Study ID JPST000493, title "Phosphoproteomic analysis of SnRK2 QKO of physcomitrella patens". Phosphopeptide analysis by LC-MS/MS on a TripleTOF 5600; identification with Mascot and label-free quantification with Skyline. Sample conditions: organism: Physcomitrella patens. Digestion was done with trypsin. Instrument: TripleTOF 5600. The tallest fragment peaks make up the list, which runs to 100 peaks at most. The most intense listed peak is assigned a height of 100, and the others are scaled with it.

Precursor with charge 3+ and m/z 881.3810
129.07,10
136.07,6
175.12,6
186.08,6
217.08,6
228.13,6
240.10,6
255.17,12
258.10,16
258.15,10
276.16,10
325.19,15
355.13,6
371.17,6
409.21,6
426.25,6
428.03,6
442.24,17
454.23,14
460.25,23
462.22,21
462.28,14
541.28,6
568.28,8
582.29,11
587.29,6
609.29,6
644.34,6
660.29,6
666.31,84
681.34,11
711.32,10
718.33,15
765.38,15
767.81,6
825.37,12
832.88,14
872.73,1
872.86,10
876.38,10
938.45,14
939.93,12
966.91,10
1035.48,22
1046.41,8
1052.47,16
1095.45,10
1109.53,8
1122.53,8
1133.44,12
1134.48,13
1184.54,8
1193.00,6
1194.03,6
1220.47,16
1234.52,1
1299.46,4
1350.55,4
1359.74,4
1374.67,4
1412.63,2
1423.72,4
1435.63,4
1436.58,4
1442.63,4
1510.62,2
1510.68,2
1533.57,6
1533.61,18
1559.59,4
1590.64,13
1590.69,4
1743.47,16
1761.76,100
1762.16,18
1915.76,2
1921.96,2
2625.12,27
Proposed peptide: EQPVQENLNGPSESSNS[Phospho]VGFGEEK
Reliability: moderate, 75%
Close rivals: EQPVQENLNGPSESS[Phospho]NSVGFGEEK, very weak, 20%
Positional isomers that this scan does not fully resolve.
Measured neutral mass: 2641.121 Da
Peak annotations (best match): b2-H2O (240.10); b2 (258.10); y2-H2O (258.15); y2 (276.16); internal QPV (325.19); b4 (454.23); y4 (462.22); b5 (582.29); y5 (609.29); y6 (666.31); b6 (711.32); y14-H3PO4++ (718.33); y7 (765.38); b7 (825.37); b8 (938.45); b9-NH3 (1035.48); y9 (1046.41); b10 (1109.53); y10 (1133.44); y22++ (1193.00); y11 (1220.47); y14-H3PO4 (1435.63); y13 (1436.58); y14 (1533.61); y15 (1590.64)